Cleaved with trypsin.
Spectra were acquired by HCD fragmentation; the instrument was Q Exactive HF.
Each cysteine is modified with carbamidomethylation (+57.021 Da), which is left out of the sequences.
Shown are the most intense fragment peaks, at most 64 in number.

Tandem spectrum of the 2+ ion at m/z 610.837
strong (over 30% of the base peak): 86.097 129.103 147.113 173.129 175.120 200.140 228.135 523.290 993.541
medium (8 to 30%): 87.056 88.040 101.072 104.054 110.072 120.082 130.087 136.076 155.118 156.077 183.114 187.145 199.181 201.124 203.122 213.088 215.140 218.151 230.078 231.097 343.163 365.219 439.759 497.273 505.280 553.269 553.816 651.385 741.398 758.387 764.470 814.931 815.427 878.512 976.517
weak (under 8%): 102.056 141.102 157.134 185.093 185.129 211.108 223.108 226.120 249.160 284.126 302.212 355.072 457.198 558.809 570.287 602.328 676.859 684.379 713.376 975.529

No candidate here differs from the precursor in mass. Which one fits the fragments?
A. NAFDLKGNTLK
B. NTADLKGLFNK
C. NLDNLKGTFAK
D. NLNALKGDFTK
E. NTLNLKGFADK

C, i.e. NLDNLKGTFAK. Counting the matched b and y ions gives 2 for A, 2 for B, 14 for C, 5 for D and 2 for E.

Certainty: 99%
Annotated peaks: 147.113 (y1 +K) | 218.151 (y2 +A) | 365.219 (y3 +F) | 523.290 (y5 +GT) | 651.385 (y6 +K) | 764.470 (y7 +L) | 878.512 (y8 +N) | 439.759 (y8++) | 993.541 (y9 +D) | 497.273 (y9++) | 553.816 (y10++ +L) | 228.135 (b2 +NL) | 343.163 (b3 +D) | 570.287 (b5 +NL) | 129.103 (y1-H2O) | 130.087 (y1-NH3) | 201.124 (y2-NH3) | 505.280 (y5-H2O) | 975.529 (y9-H2O) | 976.517 (y9-NH3) | 211.108 (b2-NH3) | 553.269 (b5-NH3) | 87.056 (a1) | 200.140 (a2) | 602.328 (prec-NH3++) | 230.078 (internal-DN) | 86.097 (immonium L/I) | 88.040 (immonium D) | 120.082 (immonium F)